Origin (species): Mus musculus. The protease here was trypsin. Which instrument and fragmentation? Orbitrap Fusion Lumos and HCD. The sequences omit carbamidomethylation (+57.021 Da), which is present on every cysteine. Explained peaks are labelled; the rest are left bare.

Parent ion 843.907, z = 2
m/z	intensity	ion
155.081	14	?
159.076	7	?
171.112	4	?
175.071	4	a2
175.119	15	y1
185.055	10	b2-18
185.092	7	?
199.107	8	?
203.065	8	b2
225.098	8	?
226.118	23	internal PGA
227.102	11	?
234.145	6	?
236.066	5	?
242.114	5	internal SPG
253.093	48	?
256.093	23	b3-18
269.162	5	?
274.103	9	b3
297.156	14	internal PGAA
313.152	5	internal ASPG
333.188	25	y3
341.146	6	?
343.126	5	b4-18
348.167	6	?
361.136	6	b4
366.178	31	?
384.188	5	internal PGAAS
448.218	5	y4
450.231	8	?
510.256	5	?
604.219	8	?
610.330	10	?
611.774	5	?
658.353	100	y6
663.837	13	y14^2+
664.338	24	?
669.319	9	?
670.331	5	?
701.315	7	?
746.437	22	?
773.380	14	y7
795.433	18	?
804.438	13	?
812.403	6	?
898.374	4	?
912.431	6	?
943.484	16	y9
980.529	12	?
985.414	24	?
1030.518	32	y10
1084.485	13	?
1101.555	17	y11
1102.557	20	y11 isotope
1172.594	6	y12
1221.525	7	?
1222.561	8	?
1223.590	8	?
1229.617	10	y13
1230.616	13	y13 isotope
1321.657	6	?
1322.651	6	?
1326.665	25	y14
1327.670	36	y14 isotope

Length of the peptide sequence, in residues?
Residue count: 18.

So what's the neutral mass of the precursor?
That works out to 1685.799 Da: (m/z − 1.00728) × 2.

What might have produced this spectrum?
DSASPGAASGLDPLDSAR
Conf.: 90%
Competing matches: none in contention

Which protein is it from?
Potassium/sodium hyperpolarization-activated cyclic nucleotide-gated channel 2 (Hcn2, O88703), residues 839 to 856.